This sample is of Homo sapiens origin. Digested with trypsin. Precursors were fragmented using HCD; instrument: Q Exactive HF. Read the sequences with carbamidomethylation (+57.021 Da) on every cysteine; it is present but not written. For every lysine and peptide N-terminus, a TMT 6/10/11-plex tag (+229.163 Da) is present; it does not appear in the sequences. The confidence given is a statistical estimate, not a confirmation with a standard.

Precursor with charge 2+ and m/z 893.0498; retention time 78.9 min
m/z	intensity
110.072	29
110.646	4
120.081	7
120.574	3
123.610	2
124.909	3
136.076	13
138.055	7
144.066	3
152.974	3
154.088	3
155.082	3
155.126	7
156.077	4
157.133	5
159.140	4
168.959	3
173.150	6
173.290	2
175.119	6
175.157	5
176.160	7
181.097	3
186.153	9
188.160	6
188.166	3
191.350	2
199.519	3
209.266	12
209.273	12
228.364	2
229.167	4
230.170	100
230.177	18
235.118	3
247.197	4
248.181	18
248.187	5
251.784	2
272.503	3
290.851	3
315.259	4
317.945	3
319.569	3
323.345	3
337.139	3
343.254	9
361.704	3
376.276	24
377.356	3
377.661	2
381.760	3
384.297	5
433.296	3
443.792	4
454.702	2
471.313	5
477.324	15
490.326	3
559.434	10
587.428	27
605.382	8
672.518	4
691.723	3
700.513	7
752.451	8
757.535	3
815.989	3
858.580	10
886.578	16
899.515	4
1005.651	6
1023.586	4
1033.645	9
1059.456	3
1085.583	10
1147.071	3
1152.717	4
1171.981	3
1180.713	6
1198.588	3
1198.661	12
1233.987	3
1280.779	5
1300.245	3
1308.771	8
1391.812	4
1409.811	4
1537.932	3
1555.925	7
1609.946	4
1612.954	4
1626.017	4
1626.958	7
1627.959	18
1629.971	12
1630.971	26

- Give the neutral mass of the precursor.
  By the relation M = (m/z − 1.00728) × 2, M is 1784.085 Da.

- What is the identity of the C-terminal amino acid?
  Lysine, K.

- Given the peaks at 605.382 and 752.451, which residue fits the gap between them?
  The spacing comes out at 147.069. That corresponds to phenylalanine (F), residue mass 147.068.

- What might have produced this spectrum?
  KLGEFFQTK
Assignment confidence: very strong

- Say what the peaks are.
  120.081	immonium F
230.170	intact tag
376.276	y1
443.792	b4^2
477.324	y2
559.434	a1
587.428	b1
605.382	y3
672.518	a2
700.513	b2
752.451	y4
757.535	b3
858.580	a4
886.578	b4
899.515	y5
1005.651	a5
1033.645	b5
1085.583	y7
1152.717	a6
1180.713	b6
1198.661	y8
1280.779	a7
1308.771	b7
1391.812	b8-H2O
1409.811	b8

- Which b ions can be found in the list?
  b1, b2, b3, b4, b5, b6, b7 and b8.

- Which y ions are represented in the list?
  y1, y2, y3, y4, y5, y7 and y8.

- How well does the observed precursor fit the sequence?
  The deviation from the calculated m/z of 893.0475 is +2.6 ppm.